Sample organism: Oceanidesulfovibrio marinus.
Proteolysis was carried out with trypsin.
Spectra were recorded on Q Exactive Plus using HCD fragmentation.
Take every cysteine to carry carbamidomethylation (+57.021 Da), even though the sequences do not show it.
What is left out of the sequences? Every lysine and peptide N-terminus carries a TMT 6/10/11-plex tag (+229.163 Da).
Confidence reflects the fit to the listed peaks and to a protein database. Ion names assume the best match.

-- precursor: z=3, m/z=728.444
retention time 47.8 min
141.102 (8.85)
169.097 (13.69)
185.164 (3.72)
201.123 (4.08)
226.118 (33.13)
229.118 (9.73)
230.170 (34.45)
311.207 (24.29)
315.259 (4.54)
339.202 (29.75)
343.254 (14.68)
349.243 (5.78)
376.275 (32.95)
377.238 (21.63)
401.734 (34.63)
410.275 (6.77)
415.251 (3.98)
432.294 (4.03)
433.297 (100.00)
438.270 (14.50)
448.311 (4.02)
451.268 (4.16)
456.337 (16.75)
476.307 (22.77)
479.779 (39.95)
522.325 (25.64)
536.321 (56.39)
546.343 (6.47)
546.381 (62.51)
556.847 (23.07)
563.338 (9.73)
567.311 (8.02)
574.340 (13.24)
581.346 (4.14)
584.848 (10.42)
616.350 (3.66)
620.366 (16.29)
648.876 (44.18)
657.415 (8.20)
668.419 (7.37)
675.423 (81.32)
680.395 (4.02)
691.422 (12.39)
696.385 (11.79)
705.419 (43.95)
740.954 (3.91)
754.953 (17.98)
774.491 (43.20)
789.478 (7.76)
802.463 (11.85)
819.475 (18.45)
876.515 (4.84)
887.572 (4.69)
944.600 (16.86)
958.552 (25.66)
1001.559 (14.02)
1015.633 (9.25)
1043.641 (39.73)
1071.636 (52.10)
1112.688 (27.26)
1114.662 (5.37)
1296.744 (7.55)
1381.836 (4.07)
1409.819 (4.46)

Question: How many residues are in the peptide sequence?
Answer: Residues: 17.

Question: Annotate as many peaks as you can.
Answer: 141.102 internal-PA-28 | 169.097 internal-PA | 201.123 internal-LS | 226.118 internal-PAG | 229.118 internal-VE | 230.170 cleaved tag | 339.202 internal-GIPA | 376.275 y(1) | 401.734 b(5)^2 | 433.297 y(2) | 438.270 internal-PAGLV | 451.268 b(6)^2 | 479.779 b(7)^2 | 536.321 b(8)^2 | 546.381 y(3) | 556.847 y(9)^2 | 567.311 internal-PAGLVE | 584.848 b(9)^2 | 620.366 b(10)^2 | 648.876 b(11)^2 | 657.415 y(4)-18 | 675.423 y(4) | 705.419 b(12)^2 | 754.953 b(13)^2 | 774.491 y(5) | 802.463 b(5) | 819.475 b(14)^2 | 887.572 y(6) | 944.600 y(7) | 958.552 b(7) | 1015.633 y(8) | 1043.641 a(8) | 1071.636 b(8) | 1112.688 y(9) | 1296.744 b(11) | 1381.836 a(12) | 1409.819 b(12)

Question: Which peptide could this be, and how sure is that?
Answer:
#1 RLSTDVGIPAGLVELGK (98%)

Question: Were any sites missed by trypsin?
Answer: Yes: after R1 (1 in all).

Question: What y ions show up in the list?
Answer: y1, y2, y3, y4, y5, y6, y7, y8 and y9.